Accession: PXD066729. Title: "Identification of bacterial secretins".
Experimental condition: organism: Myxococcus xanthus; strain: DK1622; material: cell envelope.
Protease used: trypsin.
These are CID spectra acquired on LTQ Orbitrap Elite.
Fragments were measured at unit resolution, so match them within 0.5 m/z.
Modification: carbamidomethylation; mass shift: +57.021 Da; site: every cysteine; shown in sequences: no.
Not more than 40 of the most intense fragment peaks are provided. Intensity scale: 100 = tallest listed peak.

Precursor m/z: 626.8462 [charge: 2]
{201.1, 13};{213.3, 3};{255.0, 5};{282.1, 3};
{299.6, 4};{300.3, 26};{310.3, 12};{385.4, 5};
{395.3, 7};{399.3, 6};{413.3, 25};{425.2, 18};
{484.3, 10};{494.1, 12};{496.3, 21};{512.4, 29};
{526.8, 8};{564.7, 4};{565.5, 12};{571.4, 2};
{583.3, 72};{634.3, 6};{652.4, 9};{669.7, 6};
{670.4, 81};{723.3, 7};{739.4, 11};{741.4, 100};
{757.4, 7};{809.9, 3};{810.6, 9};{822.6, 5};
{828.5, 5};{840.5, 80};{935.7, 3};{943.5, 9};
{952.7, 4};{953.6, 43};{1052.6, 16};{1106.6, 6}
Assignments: y7 at 741.4, y6 or b7 at 670.4, y8 at 840.5, y5 at 583.3, y9 at 953.6, b5 at 512.4, b3 at 300.3, b4 at 413.3, y4 at 496.3, y3 at 425.2, y10 at 1052.6, b2 at 201.1, b6-H2O at 565.5, y2 at 310.3, b8-H2O at 739.4, a5 at 484.3, b10 at 943.5, b7-H2O at 652.4, b9-H2O at 810.6, y10(2+) at 526.8, y7-H2O at 723.3, b8 at 757.4, b4-H2O at 395.3, b11 at 1106.6, b9 at 828.5, y8-H2O at 822.6, a4 at 385.4, b3-H2O at 282.1
Proposed peptide: SLVIVASSADYK [very strong]
Modifications: none; Chemical formula: C56H93N13O19; Monoisotopic mass: 1251.6711 Da; Error: +5.4 ppm; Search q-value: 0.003; Observed mass: 1251.678 Da; Order not fixed by the main ion series: S1-L2, A6-S7